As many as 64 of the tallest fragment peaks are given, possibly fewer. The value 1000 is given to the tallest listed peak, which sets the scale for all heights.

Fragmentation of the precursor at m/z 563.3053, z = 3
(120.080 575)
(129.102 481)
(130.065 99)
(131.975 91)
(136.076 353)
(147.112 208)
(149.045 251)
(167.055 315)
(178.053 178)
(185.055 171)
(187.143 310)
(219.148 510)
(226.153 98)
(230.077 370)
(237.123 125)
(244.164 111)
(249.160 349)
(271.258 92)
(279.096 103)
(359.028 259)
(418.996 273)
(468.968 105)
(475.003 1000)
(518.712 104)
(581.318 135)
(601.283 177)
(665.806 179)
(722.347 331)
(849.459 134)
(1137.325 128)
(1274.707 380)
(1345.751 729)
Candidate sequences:
1. DNLALAKEQFKDAPK (very likely, 90%)
Mods: none | Formula: C75H122N20O24 | Monoisotopic mass: 1686.8941 Da | Precursor error: -0.0 ppm | Cleavages seen: 6 of 14 | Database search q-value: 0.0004 | Observed mass: 1686.894 Da | Stretches of unproven order: D1-N2, A6-A13
Annotated peaks: y12 = 1345.75 | imm(F) = 120.08 | y1-H2O = 129.10 | y11 = 1274.71 | b2 = 230.08 | y1 = 147.11 | y10²⁺ = 581.32 | y2 = 244.16 | y2-H2O = 226.15

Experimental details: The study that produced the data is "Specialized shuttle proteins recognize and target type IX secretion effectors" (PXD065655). The sample originates from Flavobacterium johnsoniae. Recorded for this sample: strain: CJ1827 (streptomycin-resistant derivative of ATCC 17061); material: cell lysate; medium: Casitone Yeast Extract (CYE); extract: anti-GFP co-immunoprecipitation after DSSO cross-linking. The peptides come from proteins digested with trypsin. The experiment used Q Exactive Plus as its mass spectrometer. Where isotope peaks gave a fragment's charge, it was converted to its singly charged m/z.